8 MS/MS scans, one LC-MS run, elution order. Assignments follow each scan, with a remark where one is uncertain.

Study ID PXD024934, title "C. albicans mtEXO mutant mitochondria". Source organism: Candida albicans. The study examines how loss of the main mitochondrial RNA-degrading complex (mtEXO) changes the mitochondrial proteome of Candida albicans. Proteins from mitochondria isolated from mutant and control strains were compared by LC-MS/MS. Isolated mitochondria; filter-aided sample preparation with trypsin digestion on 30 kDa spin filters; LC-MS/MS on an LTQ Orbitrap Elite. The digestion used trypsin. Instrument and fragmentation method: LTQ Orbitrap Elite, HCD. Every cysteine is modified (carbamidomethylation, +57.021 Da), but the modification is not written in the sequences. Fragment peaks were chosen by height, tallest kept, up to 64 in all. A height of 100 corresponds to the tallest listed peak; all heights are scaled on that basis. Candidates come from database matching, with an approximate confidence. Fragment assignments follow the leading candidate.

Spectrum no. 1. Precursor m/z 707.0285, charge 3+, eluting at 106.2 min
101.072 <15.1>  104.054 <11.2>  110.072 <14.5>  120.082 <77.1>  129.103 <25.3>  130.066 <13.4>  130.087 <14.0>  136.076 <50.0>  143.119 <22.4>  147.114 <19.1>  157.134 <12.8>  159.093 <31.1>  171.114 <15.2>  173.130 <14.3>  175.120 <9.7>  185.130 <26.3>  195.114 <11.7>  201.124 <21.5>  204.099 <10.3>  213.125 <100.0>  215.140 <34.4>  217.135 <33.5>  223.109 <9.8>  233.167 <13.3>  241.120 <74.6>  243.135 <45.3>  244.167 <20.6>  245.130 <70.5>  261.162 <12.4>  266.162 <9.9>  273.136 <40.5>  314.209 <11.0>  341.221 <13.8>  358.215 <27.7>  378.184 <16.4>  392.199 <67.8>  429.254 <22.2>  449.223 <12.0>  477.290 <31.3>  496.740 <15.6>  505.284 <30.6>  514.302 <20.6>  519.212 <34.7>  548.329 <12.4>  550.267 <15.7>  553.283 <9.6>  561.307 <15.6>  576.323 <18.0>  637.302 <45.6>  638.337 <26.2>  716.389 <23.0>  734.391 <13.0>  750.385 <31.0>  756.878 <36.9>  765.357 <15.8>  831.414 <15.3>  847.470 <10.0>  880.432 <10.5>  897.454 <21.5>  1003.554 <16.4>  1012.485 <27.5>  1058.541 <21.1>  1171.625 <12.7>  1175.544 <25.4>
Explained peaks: -
Top candidate: unidentified
Neutral mass: 2118.064 Da

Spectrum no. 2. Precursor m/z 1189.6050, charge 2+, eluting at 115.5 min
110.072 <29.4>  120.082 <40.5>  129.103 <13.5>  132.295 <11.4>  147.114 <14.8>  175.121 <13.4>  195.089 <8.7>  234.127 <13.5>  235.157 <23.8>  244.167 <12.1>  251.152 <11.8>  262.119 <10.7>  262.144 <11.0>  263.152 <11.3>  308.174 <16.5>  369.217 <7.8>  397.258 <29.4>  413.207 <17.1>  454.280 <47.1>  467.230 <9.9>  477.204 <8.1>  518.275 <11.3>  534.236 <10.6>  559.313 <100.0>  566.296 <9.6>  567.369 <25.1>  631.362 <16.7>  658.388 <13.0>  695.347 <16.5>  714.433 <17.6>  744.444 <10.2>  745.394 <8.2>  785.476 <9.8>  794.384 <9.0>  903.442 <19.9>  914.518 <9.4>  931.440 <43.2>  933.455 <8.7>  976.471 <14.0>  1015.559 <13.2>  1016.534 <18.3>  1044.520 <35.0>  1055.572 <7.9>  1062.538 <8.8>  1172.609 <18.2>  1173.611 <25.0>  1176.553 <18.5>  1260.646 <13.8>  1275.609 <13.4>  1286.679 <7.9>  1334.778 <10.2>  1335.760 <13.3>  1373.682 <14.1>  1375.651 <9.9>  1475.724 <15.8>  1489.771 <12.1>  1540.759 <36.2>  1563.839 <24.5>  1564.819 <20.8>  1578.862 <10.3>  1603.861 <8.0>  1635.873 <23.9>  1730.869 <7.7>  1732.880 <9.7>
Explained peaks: 120.08 imm(F), 129.10 y1-H2O, 147.11 y1, 234.13 a2, 262.12 b2, 262.14 y2, 413.21 PSID internal, 477.20 b4, 534.24 b5, 559.31 y5, 658.39 y6, 1173.61 y11, 1286.68 y12, 1730.87 y16
Top candidate: FNSQGIGCNLITGEEVVPSIDK as its M+1 isotope [strong, 90%]
Neutral mass: 2377.195 Da (M+1 peak)

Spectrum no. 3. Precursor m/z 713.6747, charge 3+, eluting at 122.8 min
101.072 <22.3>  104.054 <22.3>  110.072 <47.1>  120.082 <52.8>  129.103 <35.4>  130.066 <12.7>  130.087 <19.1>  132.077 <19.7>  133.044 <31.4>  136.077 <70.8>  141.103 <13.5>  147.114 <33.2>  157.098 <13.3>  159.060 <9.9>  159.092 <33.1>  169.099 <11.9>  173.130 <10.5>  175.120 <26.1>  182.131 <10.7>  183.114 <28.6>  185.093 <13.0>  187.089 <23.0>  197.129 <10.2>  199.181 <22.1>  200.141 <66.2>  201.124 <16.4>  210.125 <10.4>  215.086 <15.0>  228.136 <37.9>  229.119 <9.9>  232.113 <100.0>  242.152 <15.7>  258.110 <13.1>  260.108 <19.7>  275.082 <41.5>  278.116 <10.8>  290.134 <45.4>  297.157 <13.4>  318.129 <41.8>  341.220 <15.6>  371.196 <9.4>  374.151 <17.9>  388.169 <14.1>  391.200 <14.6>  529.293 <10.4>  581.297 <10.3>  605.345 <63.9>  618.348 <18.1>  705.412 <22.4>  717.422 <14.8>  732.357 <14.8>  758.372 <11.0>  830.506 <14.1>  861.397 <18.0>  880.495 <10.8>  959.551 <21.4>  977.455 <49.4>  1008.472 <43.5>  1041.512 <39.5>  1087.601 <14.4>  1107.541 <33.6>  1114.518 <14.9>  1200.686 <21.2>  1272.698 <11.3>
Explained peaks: 110.07 imm(H), 120.08 imm(F), 133.04 a1, 136.08 imm(Y), 175.12 y1, 232.11 a2, 260.11 b2, 374.15 b3, 391.20 NLY internal, 605.35 y5, 977.46 y8, 1114.52 y9
Top candidate: CVNLYNIFHPCDPVAYR as its M+1 isotope [strong, 85%]
Neutral mass: 2138.002 Da (M+1 peak)

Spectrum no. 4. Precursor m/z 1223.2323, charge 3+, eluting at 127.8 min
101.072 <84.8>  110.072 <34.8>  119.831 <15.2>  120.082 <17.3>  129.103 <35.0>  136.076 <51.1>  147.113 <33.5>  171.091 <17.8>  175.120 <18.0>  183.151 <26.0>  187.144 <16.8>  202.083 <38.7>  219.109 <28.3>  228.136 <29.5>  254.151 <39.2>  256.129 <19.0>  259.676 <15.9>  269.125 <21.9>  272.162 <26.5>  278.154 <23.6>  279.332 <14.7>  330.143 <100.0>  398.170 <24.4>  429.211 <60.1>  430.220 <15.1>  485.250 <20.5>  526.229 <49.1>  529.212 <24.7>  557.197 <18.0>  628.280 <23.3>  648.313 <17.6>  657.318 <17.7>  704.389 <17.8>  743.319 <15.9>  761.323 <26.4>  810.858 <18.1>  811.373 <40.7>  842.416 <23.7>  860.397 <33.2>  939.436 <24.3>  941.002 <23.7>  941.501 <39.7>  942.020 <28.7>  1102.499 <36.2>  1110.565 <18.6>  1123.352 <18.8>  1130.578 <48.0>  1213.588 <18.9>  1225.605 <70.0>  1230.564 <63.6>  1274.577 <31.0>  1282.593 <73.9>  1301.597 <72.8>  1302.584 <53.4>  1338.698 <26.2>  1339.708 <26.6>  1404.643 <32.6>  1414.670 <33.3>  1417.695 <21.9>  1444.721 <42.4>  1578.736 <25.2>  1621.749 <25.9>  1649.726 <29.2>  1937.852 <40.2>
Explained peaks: 101.07 imm(Q), 110.07 imm(H), 129.10 y1-H2O, 136.08 imm(Y), 147.11 y1, 202.08 b2, 228.14 AVG internal, 254.15 VPG internal, 269.13 PGN internal, 272.16 TAV internal, 330.14 b3, 398.17 PGNE internal, 429.21 b4, 485.25 y4, 526.23 AYQY internal, 529.21 PGNEM internal, 628.28 PGNEMV internal, 648.31 y5, 743.32 b7-H2O, 761.32 b7, 811.37 y6, 860.40 b8, 939.44 y7, 1102.50 y8, 1230.56 y10, 1282.59 y23(2+), 1301.60 y11, 1414.67 y12
Top candidate: SNQVCTAVGSVPGNEMVSGTNYLAGAYQYYNSHK as its M+1 isotope [strong, 85%] / SNQVCTAVGSVPGNEMVSGTN(deam)YLAGAYQYYNSHK [very weak, 5%]
A deamidated peptide is hard to tell from a heavier isotope of the unmodified one.
Neutral mass: 3666.675 Da (M+1 peak)

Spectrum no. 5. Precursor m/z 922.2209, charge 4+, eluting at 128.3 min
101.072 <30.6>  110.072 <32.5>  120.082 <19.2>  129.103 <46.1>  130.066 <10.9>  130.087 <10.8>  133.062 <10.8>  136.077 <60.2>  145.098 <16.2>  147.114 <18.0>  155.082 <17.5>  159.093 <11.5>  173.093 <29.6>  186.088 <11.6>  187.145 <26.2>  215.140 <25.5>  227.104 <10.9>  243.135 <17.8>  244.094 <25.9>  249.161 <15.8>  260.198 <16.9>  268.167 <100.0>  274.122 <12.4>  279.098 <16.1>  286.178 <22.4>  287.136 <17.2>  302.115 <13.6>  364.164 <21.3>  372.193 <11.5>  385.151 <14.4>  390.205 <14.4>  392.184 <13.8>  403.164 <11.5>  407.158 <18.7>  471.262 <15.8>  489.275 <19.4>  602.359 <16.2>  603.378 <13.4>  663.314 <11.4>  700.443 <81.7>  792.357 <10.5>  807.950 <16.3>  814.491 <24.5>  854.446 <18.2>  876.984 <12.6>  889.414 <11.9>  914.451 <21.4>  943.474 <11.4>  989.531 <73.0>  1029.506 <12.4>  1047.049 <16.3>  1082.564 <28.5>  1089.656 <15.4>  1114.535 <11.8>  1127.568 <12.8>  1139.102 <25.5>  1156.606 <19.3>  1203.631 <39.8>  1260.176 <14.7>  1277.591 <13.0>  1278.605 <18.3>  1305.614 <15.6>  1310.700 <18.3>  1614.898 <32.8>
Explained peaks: 101.07 imm(Q), 110.07 imm(H), 120.08 imm(F), 129.10 y1-H2O, 130.09 y1-NH3, 136.08 imm(Y), 145.10 a2, 147.11 y1, 155.08 b2-H2O, 173.09 b2, 186.09 GQ internal, 187.15 TI-CO internal, 215.14 TI internal, 227.10 PE internal, 243.14 IE internal, 244.09 DQ internal, 260.20 y2, 268.17 b3-H2O, 279.10 YD internal, 286.18 b3, 287.14 TGQ internal, 364.16 PEH internal, 392.18 IYD internal, 407.16 YDQ internal, 603.38 y5, 700.44 y6, 807.95 y14(2+), 814.49 y7, 989.53 y17(2+), 1047.05 y18(2+), 1082.56 y19(2+), 1089.66 y9, 1139.10 y20(2+), 1203.63 y21(2+), 1260.18 y22(2+), 1310.70 y23(2+), 1614.90 y14
Top candidate: ATIYDQSTGQTIELADPEHPELADFKNPPFVLK as its M+1 isotope [strong, 95%]
Neutral mass: 3684.854 Da (M+1 peak)

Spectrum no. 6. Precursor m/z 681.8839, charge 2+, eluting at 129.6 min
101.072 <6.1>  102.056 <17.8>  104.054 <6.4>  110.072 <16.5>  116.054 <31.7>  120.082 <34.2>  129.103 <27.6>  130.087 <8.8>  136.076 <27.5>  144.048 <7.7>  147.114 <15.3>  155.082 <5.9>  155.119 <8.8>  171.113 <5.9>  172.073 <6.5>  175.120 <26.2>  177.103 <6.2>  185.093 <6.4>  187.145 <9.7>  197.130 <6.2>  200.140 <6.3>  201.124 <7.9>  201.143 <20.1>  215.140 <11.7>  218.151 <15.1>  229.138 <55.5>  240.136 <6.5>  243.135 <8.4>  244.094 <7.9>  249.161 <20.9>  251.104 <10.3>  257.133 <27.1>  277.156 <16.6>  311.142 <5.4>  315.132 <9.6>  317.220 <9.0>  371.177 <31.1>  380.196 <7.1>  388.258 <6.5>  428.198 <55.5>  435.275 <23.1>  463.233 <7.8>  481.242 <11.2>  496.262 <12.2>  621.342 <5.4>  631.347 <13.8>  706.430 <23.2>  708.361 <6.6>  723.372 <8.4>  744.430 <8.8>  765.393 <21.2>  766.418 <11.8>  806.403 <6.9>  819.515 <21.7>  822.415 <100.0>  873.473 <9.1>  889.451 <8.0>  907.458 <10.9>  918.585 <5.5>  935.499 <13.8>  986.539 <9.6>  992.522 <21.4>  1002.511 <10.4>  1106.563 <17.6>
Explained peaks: 102.06 imm(E), 129.10 y1-H2O, 130.09 y1-NH3, 136.08 imm(Y), 147.11 y1, 249.16 a2, 277.16 b2, 986.54 y9
Top candidate: YLVPCLLELGGK as its M+1 isotope [weak, 45%]
Neutral mass: 1361.753 Da (M+1 peak)

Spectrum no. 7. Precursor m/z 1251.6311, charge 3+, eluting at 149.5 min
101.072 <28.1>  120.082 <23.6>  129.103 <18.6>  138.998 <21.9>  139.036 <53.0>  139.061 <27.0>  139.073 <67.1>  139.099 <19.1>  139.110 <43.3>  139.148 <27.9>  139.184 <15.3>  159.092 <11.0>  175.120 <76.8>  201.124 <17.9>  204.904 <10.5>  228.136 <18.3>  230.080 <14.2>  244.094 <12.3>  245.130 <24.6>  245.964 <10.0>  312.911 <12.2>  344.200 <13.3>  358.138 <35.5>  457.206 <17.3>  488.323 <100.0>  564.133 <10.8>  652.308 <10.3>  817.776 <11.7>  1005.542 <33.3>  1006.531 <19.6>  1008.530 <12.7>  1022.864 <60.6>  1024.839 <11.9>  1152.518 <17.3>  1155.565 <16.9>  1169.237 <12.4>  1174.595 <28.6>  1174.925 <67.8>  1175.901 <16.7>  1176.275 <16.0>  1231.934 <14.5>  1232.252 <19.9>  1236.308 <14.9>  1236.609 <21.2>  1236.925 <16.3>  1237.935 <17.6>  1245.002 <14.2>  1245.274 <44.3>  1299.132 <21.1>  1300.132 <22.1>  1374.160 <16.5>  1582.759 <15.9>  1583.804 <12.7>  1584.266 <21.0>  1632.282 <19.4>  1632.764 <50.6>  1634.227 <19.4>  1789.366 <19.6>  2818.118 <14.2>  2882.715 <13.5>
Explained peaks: 101.07 imm(Q), 120.08 imm(F), 175.12 y1, 230.08 b2, 358.14 b3, 457.21 b4, 488.32 y4, 1005.54 y9, 1155.57 b10, 1174.93 y30(3+), 1245.27 parent-H2O(3+), 1299.13 y22(2+), 1374.16 b23(2+), 1582.76 y27-H2O(2+), 1632.76 b28(2+), 1789.37 b31(2+)
Top candidate: NDQVLDNLSRPQLVAMCN(deam)YMNLRPFGTDSILR as its M+1 isotope [very weak, 25%] / NDQVLDNLSRPQLVAMCNYMN(deam)LRPFGTDSILR as its M+1 isotope [very weak, 15%] / NDQVLDNLSRPQLVAMCNYMNLRPFGTDSILR as its M+2 isotope [very weak, 10%] / NDQVLDNLSRPQ(deam)LVAMCNYMNLRPFGTDSILR as its M+1 isotope [very weak, 5%]
A deamidated peptide is hard to tell from a heavier isotope of the unmodified one.
Neutral mass: 3751.871 Da (M+1 peak)

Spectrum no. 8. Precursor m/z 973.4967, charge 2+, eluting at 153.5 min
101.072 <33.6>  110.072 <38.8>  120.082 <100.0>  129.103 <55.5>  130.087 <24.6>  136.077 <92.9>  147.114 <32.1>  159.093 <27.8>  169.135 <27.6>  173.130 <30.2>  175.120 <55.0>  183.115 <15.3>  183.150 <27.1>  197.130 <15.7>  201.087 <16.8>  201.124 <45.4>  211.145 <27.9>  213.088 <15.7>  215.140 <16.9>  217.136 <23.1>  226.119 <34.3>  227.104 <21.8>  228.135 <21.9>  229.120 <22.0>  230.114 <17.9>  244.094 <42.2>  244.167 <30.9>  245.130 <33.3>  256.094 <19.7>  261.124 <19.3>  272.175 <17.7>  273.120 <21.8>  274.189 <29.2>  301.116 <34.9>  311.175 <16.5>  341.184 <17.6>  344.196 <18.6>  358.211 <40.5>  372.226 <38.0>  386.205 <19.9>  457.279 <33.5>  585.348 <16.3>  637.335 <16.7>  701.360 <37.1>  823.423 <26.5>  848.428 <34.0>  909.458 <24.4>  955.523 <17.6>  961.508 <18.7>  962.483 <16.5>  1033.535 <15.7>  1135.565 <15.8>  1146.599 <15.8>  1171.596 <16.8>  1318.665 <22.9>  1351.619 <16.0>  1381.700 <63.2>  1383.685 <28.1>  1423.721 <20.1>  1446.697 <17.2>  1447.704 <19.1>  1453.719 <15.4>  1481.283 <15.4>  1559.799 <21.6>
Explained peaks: 120.08 imm(F), 175.12 y1, 256.09 b3-NH3, 273.12 b3, 344.20 FPV internal, 358.21 a4, 386.21 b4, 457.28 LFPV internal, 701.36 y6, 848.43 y7, 961.51 y8, 1318.67 y11, 1447.70 y12
Top candidate: ASNILEDLQ(deam)LFPVTNDR [strong, 95%]
Neutral mass: 1944.979 Da